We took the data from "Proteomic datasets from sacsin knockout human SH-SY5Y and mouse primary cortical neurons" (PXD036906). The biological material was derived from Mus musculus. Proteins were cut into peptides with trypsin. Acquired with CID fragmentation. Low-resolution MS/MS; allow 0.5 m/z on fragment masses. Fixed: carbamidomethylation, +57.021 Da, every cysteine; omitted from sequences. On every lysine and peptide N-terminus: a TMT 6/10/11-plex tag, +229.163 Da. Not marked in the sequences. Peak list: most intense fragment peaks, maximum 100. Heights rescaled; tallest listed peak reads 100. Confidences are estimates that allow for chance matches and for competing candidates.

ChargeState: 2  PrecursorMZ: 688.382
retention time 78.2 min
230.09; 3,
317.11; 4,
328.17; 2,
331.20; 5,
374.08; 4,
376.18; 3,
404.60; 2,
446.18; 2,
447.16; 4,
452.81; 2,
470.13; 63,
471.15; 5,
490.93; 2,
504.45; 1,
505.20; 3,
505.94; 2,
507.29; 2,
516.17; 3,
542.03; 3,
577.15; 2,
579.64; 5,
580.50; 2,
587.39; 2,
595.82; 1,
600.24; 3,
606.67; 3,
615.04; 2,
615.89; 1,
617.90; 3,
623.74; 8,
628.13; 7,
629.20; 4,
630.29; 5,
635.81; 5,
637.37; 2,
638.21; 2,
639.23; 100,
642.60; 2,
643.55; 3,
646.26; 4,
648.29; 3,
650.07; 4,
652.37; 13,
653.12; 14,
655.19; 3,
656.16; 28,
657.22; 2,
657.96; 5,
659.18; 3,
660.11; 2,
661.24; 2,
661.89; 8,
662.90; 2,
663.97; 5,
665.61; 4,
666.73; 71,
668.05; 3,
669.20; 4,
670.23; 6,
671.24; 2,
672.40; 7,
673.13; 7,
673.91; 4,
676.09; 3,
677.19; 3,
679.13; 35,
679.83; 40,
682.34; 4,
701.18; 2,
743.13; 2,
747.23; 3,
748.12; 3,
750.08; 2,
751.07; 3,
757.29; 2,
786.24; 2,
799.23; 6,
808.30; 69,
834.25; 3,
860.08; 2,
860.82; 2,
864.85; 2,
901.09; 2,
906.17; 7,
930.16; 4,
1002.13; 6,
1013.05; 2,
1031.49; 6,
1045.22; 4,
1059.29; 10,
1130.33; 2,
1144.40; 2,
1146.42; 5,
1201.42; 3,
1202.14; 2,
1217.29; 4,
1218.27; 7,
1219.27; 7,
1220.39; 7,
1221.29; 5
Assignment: SGPASGLMTLGR
Confidence: very high
Next best: none close
Backbone bonds with an ion: 7 of 11; Source protein: Disks large-associated protein 4 (Dlgap4, B1AZP2); Position in protein: 220-231; Species: Mus musculus; Residues the ladder does not order: P3-A4, G6-L7, M8-T9, L10-G11
Identified fragments: 679.13 -> p-H2O^2, 1059.29 -> y11, 799.23 -> b7, 1031.49 -> b9, 374.08 -> b2, 317.11 -> b1, 542.03 -> b4, 1201.42 -> b11, 834.25 -> y8, 747.23 -> y7